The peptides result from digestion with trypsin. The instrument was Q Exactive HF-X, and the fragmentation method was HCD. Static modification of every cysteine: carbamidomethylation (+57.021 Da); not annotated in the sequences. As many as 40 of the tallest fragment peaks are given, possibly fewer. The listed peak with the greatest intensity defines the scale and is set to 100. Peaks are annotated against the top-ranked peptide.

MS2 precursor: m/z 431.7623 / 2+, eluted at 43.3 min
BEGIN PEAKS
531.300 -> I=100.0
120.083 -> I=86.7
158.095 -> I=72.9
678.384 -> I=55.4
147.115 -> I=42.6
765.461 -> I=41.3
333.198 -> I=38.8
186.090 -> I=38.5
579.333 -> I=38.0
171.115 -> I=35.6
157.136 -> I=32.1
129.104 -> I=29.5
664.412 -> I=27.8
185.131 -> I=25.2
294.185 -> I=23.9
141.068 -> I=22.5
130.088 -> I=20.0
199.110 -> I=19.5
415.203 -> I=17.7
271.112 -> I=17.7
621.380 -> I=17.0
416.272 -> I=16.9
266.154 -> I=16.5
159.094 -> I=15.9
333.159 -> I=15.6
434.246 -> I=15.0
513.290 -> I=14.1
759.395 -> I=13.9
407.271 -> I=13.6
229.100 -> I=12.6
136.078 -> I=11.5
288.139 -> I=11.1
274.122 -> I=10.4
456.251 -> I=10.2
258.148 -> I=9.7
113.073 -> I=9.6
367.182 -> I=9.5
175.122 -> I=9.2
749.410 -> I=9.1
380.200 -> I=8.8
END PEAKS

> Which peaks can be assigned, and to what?
Imm-F at 120.083; y1-H2O at 129.104; y1-NH3 at 130.088; y1 at 147.115; a2 at 171.115; b2 at 199.110; a3 at 258.148; y2 at 294.185; y3 at 407.271; b5 at 456.251; y6 at 664.412; y7 at 765.461

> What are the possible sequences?
  PTSGILFK - 0.99

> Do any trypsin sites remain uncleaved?
Zero.

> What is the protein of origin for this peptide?
ABC transporter permease (oppC, A0A1D2KNP5, Brochothrix thermosphacta), residues 242 to 249.

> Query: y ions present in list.
y1, y2, y3, y6 and y7.

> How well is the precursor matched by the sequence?
The calculated m/z comes out at 431.7553, for an error of +16.3 ppm.